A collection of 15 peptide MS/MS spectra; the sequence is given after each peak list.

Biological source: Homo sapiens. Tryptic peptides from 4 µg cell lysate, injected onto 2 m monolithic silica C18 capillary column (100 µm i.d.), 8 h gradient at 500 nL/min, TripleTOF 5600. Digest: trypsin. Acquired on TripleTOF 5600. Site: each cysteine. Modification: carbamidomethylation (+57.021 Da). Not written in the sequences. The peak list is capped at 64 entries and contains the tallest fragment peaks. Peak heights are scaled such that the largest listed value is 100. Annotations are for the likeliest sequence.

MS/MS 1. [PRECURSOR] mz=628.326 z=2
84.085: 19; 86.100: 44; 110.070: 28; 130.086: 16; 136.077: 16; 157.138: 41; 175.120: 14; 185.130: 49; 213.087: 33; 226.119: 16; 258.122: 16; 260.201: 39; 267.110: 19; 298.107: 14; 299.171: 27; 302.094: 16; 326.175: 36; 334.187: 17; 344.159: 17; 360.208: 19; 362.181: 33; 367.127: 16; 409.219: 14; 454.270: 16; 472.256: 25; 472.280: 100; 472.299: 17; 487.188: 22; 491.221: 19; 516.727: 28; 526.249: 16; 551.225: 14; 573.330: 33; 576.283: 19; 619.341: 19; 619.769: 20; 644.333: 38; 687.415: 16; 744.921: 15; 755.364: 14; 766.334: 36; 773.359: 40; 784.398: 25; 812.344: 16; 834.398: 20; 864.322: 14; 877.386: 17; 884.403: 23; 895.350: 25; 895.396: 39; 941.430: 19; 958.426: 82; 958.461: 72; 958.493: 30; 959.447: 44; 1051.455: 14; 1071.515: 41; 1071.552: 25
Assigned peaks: 86.100 [imm L/I] | 130.086 [y1-NH3] | 185.130 [b2] | 260.201 [y2] | 326.175 [internal PDL] | 454.270 [y4-H2O] | 472.280 [y4] | 619.341 [parent-H2O^2+] | 644.333 [y6] | 755.364 [y7-H2O] | 773.359 [y7] | 784.398 [b8] | 884.403 [y8-NH3] | 941.430 [y9-NH3] | 958.461 [y9] | 1071.515 [y10]
Interpretation: ALIGQEGDPDLK
Match confidence: 99%
Formula: C54H90N14O20
Stretches of unproven order: A1-L2, G4-Q5, G7-D8, P9-D10, L11-K12

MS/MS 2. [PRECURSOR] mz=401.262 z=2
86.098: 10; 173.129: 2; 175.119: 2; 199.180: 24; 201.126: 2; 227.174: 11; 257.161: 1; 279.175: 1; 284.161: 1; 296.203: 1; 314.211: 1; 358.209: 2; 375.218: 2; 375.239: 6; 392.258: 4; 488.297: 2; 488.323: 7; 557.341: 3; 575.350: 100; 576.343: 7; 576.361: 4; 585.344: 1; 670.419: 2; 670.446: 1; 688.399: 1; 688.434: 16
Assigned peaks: 86.098 [imm L/I] | 175.119 [y1] | 199.180 [a2] | 227.174 [b2] | 257.161 [y2-NH3] | 279.175 [y5-H2O^2+] | 314.211 [b3] | 358.209 [y3-NH3] | 375.239 [y3] | 392.258 [parent-H2O^2+] | 488.323 [y4] | 557.341 [y5-H2O] | 575.350 [y5] | 670.419 [y6-H2O] | 688.434 [y6]
Interpretation: LLSITVR
Match confidence: 99%
Formula: C36H68N10O10
Stretches of unproven order: T5-V6

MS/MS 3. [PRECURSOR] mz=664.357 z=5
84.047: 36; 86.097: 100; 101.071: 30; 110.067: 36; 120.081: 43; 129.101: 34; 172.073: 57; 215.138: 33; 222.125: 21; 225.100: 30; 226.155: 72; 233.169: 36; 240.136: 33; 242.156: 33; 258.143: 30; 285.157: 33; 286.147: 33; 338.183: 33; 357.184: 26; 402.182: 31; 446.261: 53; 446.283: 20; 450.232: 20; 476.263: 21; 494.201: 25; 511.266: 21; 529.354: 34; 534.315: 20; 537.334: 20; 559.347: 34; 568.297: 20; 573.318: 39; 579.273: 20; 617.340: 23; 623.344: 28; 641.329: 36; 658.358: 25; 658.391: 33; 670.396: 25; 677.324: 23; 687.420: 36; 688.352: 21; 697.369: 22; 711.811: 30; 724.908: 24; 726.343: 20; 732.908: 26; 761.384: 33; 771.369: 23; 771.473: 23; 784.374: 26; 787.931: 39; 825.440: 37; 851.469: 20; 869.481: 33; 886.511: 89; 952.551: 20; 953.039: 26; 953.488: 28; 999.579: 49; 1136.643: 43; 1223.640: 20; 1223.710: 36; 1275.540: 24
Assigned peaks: 86.097 [imm L/I] | 101.071 [imm Q] | 120.081 [imm F] | 129.101 [y1-H2O] | 172.073 [b2] | 258.143 [y2-H2O] | 285.157 [b3] | 338.183 [internal ISH] | 402.182 [internal LQC] | 446.261 [y4] | 559.347 [y5] | 641.329 [b6] | 732.908 [y13^2+] | 771.369 [b7-NH3] | 787.931 [y14-H2O^2+] | 869.481 [y8-NH3] | 886.511 [y8] | 952.551 [y17^2+] | 999.579 [y9] | 1136.643 [y10]
Interpretation: GNLENLFLQCPKPTLQQISHIAQQLGLEK
Match confidence: 90%
Formula: C147H241N41O44S
Stretches of unproven order: G1-N2, E4-L6, F7-K12, P13-Q16, Q17-S19, A22-Q24, G26-K29

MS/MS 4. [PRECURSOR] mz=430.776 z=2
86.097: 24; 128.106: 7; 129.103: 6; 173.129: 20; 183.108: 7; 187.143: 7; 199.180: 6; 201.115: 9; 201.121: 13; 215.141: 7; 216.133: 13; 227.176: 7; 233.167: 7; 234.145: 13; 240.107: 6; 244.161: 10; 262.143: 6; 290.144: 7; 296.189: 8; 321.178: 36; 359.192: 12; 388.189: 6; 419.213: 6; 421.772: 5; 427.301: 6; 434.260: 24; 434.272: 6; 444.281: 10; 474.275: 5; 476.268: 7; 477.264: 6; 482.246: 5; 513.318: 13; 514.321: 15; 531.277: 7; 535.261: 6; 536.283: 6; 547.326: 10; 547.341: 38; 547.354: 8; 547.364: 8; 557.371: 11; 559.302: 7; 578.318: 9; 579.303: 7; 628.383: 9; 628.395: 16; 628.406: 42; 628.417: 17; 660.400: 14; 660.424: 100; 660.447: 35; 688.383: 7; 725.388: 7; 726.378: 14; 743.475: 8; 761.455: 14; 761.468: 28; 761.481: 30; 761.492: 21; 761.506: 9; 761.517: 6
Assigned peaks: 86.097 [imm L/I] | 129.103 [y1-H2O] | 173.129 [a2] | 201.121 [b2] | 216.133 [y2-H2O] | 234.145 [y2] | 321.178 [y3] | 421.772 [parent-H2O^2+] | 434.260 [y4] | 547.341 [y5] | 660.424 [y6] | 743.475 [y7-H2O] | 761.481 [y7]
Interpretation: VTLLLSSK
Match confidence: 99%
Formula: C39H73N9O12
Stretches of unproven order: S7-K8

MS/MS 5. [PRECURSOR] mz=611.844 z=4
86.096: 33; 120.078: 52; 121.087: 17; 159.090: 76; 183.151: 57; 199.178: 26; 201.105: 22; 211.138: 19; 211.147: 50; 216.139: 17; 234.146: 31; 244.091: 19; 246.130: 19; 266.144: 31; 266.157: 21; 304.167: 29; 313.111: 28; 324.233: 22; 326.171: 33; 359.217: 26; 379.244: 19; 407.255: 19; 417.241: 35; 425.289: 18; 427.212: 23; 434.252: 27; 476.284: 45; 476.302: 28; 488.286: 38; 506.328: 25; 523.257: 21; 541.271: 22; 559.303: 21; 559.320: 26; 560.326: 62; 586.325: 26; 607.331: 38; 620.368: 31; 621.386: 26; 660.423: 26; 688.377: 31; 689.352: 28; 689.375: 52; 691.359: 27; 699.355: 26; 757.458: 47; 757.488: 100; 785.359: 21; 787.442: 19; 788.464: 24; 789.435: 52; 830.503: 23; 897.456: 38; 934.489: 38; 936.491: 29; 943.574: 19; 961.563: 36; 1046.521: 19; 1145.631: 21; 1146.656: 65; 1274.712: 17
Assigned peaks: 86.096 [imm L/I] | 159.090 [imm W] | 199.178 [a2] | 216.139 [y2-H2O] | 234.146 [y2] | 326.171 [internal PLD] | 379.244 [y7^2+] | 417.241 [y4-NH3] | 476.284 [internal PPAPI] | 607.331 [parent-H2O^4+] | 620.368 [b6] | 660.423 [y6] | 757.488 [y7] | 830.503 [b8] | 943.574 [y8] | 961.563 [b9]
Interpretation: LLQPPAPIMPLDTNWPLLTVSK
Match confidence: 90%
Formula: C115H186N26O30S
Stretches of unproven order: L1-A6, P7-I8, P10-N14, L17-V20, S21-K22

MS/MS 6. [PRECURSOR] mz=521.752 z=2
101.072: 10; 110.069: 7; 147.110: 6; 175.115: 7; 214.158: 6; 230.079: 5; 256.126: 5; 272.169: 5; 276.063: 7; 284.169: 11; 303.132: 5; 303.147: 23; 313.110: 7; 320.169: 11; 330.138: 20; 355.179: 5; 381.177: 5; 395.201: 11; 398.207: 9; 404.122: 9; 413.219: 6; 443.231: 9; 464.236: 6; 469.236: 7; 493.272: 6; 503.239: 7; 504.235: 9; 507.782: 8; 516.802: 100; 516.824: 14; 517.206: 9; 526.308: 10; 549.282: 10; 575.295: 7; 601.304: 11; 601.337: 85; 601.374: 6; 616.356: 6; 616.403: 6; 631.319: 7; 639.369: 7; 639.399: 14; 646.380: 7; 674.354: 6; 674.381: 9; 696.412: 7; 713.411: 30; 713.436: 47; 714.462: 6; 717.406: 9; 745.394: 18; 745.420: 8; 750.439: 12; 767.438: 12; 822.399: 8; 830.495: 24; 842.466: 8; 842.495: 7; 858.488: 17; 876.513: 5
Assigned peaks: 101.072 [imm Q] | 110.069 [imm H] | 147.110 [y1] | 276.063 [b2] | 284.169 [y2] | 395.201 [y3-H2O] | 404.122 [b3] | 413.219 [y3] | 464.236 [y7^2+] | 517.206 [b4] | 767.438 [y6]
Interpretation: DCQLLEHK
Match confidence: 90%
Formula: C43H71N13O15S
Stretches of unproven order: none

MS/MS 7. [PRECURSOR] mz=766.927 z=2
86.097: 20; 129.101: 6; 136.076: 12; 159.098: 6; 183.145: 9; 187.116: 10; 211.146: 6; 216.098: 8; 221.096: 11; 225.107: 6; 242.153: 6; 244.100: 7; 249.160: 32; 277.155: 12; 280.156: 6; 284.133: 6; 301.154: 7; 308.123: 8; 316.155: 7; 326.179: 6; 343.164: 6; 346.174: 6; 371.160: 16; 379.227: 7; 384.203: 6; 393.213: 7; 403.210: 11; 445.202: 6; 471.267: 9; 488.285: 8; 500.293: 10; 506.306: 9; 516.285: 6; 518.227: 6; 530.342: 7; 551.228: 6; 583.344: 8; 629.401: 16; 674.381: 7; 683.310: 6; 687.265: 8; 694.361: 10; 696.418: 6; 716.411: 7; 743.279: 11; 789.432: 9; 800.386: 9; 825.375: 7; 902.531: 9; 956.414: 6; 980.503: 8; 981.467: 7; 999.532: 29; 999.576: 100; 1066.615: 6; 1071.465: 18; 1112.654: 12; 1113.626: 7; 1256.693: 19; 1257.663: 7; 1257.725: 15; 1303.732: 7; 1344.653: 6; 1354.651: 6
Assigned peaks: 86.097 [imm L/I] | 136.076 [imm Y] | 249.160 [a2] | 277.155 [b2] | 308.123 [internal YGS] | 500.293 [y8^2+] | 516.285 [b5-H2O] | 629.401 [y5] | 696.418 [internal PLCVLL] | 789.432 [y6] | 999.576 [y8] | 1112.654 [y9] | 1256.693 [y11]
Interpretation: LYGSLPLCVLLER
Match confidence: 90%
Formula: C70H117N17O19S
Stretches of unproven order: L1-Y2, G3-S4, P6-L7, V9-R13

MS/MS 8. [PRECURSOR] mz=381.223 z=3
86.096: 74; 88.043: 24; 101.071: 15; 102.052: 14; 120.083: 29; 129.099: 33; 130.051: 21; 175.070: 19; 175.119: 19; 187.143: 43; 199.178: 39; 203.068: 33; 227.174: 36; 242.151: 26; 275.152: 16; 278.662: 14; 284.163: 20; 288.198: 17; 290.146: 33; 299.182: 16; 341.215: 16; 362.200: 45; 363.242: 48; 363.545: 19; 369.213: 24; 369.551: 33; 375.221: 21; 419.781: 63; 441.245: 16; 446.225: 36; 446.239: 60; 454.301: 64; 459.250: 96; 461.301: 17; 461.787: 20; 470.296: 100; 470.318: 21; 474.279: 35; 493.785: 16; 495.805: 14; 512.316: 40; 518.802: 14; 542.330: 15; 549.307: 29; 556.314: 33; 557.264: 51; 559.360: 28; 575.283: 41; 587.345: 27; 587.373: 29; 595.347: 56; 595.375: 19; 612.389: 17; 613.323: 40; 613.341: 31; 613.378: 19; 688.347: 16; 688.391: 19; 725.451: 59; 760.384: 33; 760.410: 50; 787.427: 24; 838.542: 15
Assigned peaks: 86.096 [imm L/I] | 101.071 [a2] | 175.119 [y1] | 242.151 [b3] | 290.146 [y2] | 375.221 [parent-H2O^3+] | 446.239 [y4] | 454.301 [b5] | 557.264 [y5-H2O] | 575.283 [y5] | 787.427 [y7]
Interpretation: GALIVLEGVDR
Match confidence: 99%
Formula: C50H88N14O16
Stretches of unproven order: G1-L3, G8-V9

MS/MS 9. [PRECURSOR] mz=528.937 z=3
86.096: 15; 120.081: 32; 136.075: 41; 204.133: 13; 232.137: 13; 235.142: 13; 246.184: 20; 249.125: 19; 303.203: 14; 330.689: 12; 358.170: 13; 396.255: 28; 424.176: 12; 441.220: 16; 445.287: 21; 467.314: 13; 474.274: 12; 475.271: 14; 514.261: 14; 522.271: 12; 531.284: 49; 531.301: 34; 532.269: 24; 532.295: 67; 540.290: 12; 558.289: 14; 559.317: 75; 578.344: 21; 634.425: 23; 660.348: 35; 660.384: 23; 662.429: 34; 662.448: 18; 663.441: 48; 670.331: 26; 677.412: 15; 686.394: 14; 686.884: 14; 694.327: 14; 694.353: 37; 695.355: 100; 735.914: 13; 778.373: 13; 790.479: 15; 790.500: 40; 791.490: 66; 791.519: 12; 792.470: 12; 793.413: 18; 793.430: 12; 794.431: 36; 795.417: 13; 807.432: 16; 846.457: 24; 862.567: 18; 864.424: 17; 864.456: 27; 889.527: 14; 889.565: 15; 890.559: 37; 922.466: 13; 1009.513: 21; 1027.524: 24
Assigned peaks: 120.081 [imm F] | 136.075 [imm Y] | 204.133 [y2] | 303.203 [y3] | 330.689 [y7^2+] | 358.170 [internal TGAQ] | 514.261 [y10^2+] | 558.289 [b6] | 559.317 [y6] | 778.373 [b8] | 807.432 [y8] | 846.457 [y9-H2O] | 864.456 [y9] | 1009.513 [y10-H2O] | 1027.524 [y10]
Interpretation: VSANSVYGFTGAQVGK
Match confidence: 90%
Formula: C70H109N19O23
Stretches of unproven order: V1-V6, G11-Q13, G15-K16

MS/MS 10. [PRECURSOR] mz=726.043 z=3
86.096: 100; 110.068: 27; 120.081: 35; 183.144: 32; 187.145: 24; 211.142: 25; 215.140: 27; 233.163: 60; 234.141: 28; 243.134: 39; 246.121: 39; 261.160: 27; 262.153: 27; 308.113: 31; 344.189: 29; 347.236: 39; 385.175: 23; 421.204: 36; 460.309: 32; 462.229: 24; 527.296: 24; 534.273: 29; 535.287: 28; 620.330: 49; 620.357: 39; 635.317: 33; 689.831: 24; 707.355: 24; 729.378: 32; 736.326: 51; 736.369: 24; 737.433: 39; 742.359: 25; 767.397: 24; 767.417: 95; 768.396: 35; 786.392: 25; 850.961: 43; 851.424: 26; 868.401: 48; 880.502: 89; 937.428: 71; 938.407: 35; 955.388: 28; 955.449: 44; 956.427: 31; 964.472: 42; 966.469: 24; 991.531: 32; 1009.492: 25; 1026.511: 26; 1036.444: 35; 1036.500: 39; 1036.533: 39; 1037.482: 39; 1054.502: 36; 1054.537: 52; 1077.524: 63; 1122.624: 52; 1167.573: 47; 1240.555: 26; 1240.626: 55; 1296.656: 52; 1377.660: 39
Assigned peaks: 86.096 [imm L/I] | 120.081 [imm F] | 234.141 [y2] | 347.236 [y3] | 460.309 [y4] | 534.273 [internal LFCI] | 767.417 [y6] | 851.424 [y15-NH3^2+] | 868.401 [b8] | 880.502 [y7] | 937.428 [b9-H2O] | 955.449 [b9] | 966.469 [y17-H2O^2+] | 991.531 [y8-H2O] | 1026.511 [a10] | 1036.500 [b10-H2O] | 1054.502 [b10] | 1122.624 [y9] | 1167.573 [b11]
Interpretation: ILACHGTDSVLELFCILSK
Match confidence: 99%
Formula: C96H158N24O29S2
Stretches of unproven order: I1-D8, F14-C15, S18-K19

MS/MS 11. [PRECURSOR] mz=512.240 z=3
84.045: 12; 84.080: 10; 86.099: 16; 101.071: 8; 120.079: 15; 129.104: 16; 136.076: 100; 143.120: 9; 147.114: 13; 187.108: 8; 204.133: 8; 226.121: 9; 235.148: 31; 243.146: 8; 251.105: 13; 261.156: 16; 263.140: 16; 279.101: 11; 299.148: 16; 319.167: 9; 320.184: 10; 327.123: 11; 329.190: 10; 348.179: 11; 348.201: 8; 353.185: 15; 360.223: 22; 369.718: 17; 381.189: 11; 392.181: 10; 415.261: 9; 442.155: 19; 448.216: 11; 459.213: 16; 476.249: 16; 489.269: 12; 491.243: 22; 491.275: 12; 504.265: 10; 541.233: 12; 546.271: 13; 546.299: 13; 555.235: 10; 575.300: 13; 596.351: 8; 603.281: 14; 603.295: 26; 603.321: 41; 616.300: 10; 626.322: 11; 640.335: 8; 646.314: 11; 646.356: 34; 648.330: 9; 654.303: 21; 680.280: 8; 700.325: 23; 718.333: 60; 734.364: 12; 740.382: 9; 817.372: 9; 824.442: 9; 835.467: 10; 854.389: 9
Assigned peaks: 84.045 [imm E-H2O] | 84.080 [imm K-NH3] | 86.099 [imm L/I] | 129.104 [y1-H2O] | 136.076 [imm Y] | 147.114 [y1] | 235.148 [a2] | 243.146 [y2-H2O] | 261.156 [y2] | 263.140 [b2] | 360.223 [y3] | 392.181 [internal IDY] | 489.269 [y4] | 491.243 [b4] | 546.299 [y5] | 603.321 [y6] | 626.322 [a5] | 654.303 [b5] | 700.325 [y7-H2O] | 718.333 [y7] | 817.372 [b6]
Interpretation: YVIDYYDGGEVNK
Match confidence: 99%
Formula: C70H99N15O24
Stretches of unproven order: Y1-V2, I3-D4

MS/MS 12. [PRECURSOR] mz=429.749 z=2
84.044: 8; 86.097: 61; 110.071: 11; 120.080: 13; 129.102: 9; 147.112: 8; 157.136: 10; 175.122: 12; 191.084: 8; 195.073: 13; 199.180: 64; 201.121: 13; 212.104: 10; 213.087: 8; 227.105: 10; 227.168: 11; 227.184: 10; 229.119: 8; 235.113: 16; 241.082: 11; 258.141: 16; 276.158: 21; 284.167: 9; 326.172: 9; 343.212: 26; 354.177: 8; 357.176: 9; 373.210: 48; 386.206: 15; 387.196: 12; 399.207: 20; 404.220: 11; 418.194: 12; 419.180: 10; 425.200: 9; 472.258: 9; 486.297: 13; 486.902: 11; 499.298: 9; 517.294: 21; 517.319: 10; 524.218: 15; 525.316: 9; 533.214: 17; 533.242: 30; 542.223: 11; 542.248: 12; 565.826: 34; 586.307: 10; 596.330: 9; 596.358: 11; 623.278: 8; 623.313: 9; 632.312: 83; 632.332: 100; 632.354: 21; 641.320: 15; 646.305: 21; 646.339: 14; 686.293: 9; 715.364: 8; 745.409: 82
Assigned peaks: 84.044 [imm E-H2O] | 86.097 [imm L/I] | 129.102 [y1-H2O] | 147.112 [y1] | 199.180 [a2] | 258.141 [y2-H2O] | 276.158 [y2] | 373.210 [y6^2+] | 386.206 [y3-H2O] | 387.196 [y3-NH3] | 404.220 [y3] | 499.298 [y4-H2O] | 517.294 [y4] | 632.332 [y5] | 745.409 [y6]
Interpretation: IIDIQEK
Match confidence: 90%
Formula: C38H67N9O13
Stretches of unproven order: none

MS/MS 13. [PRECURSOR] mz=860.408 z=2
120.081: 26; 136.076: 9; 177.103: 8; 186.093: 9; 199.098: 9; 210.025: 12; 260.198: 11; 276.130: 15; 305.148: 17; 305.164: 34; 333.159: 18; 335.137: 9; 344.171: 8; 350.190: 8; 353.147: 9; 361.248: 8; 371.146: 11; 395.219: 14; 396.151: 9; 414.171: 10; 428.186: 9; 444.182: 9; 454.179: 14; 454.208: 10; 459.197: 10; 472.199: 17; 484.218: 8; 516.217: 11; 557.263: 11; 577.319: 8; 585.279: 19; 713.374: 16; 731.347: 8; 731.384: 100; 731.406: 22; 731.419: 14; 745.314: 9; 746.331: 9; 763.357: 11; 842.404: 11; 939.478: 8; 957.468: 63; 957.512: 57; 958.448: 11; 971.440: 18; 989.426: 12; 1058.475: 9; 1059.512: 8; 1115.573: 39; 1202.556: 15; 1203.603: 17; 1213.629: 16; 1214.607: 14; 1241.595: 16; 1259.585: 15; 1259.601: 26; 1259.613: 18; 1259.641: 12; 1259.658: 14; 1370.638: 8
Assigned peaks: 120.081 [imm F] | 260.198 [y2] | 333.159 [b4] | 361.248 [y3] | 444.182 [b5-NH3] | 577.319 [y5] | 713.374 [y7-H2O] | 731.384 [y7] | 745.314 [b9-H2O] | 939.478 [y9-H2O] | 971.440 [b11-H2O] | 989.426 [b11] | 1115.573 [y11] | 1241.595 [y13-H2O] | 1259.613 [y13] | 1370.638 [y14-NH3]
Interpretation: AGGFQGSGTPEPGSETLK
Match confidence: 90%
Formula: C73H114N20O28
Stretches of unproven order: A1-F4, G6-S7, G8-E11, P12-G13, S14-E15, L17-K18

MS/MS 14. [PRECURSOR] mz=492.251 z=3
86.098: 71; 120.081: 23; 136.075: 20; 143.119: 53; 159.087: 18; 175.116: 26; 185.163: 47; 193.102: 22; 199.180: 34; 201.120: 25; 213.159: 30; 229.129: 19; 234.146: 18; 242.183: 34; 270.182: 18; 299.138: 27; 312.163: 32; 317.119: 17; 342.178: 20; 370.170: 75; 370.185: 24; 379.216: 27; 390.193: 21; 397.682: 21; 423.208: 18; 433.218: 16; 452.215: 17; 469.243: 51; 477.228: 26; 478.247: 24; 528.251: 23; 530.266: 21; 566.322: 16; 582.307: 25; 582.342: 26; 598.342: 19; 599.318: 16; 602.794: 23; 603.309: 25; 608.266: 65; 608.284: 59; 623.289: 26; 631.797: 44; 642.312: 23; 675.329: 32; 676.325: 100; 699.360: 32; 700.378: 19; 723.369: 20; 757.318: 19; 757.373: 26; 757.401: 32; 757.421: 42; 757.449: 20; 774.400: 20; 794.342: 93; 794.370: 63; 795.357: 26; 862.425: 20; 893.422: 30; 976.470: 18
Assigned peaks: 86.098 [imm L/I] | 185.163 [a2] | 213.159 [b2] | 234.146 [y2] | 370.170 [internal PSNA] | 397.682 [y6^2+] | 469.243 [internal PSNAV] | 477.228 [y4] | 608.266 [y5] | 623.289 [y11-NH3^2+] | 631.797 [y11^2+] | 794.342 [y6] | 893.422 [y7]
Interpretation: VLPSNAVWMENSK
Match confidence: 99%
Formula: C65H103N17O20S
Stretches of unproven order: V1-L2, P3-A6, E10-N11, S12-K13

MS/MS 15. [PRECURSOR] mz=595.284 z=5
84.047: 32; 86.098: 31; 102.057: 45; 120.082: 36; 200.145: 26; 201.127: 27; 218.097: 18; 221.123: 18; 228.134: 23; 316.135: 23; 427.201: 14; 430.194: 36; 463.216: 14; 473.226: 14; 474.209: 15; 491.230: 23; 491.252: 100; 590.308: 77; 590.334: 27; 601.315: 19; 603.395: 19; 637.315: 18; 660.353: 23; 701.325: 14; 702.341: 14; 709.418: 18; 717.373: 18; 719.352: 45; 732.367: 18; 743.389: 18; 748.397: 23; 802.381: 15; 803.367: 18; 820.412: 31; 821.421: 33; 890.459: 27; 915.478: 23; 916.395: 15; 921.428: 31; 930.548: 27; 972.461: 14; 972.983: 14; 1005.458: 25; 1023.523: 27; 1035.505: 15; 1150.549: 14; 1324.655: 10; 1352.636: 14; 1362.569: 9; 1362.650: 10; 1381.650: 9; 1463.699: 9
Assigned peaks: 86.098 [imm L/I] | 120.082 [imm F] | 228.134 [b2] | 430.194 [b4] | 473.226 [y4-H2O] | 474.209 [y4-NH3] | 491.230 [y4] | 590.308 [y5] | 719.352 [y6] | 802.381 [y7-H2O] | 803.367 [y7-NH3] | 820.412 [y7] | 821.421 [y7 isotope] | 916.395 [b8] | 921.428 [y8] | 972.461 [y16^2+] | 1005.458 [y9-NH3]
Interpretation: NLDSLEEDLDFLRDQFTTTEVNMAR
Match confidence: 90%
Formula: C126H198N34O47S
Stretches of unproven order: N1-L2, D3-S4, L5-D8, D10-T17, N22-R25